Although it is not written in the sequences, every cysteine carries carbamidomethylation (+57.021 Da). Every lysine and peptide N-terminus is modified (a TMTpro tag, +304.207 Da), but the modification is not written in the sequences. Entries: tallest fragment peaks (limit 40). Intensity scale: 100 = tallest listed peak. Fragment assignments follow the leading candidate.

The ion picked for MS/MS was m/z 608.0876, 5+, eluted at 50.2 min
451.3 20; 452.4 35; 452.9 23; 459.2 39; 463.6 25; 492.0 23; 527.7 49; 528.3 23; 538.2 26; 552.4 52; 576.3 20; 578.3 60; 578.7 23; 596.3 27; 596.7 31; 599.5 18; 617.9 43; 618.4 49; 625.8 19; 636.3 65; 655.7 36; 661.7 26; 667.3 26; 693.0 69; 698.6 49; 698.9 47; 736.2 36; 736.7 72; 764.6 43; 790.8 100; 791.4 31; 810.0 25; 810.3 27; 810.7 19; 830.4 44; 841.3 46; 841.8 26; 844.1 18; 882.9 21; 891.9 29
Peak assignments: y13+++ (452.9); y4 (538.2); y18+++ (655.7); b3 (667.3); y19+++ (698.9); y14++ (736.2); b18+++ (764.6); y21+++ (790.8); b19+++ (810.3); b4 (830.4); b12-H2O++ (882.9); b12++ (891.9)
Assignment: TTCYIEIHEDDTVTHGGGHAAYER (prob. 0.99)
PTMs: only the fixed ones
Chemical formula: C123[13C]7H195N35[15N]2O45S
Backbone bonds with an ion: 10 of 23
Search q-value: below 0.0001
Protein: Uncharacterized protein (KY5_6476c, A0A291QJ32)
Protein's organism: Streptomyces formicae
Measured neutral mass: 3035.402 Da
Order taken from the database: T1-C3, I7-D10, V13-G18, A21-R24

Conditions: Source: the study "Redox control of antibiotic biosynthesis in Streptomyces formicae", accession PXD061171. organism=Streptomyces formicae. Experimental condition: material: whole-cell biomass; medium: SFM agar; time: 5 days growth. The digesting enzyme was trypsin. The peptide ions were fragmented by CID; the mass spectrometer was Orbitrap Eclipse. Fragment tolerance: 0.5 m/z.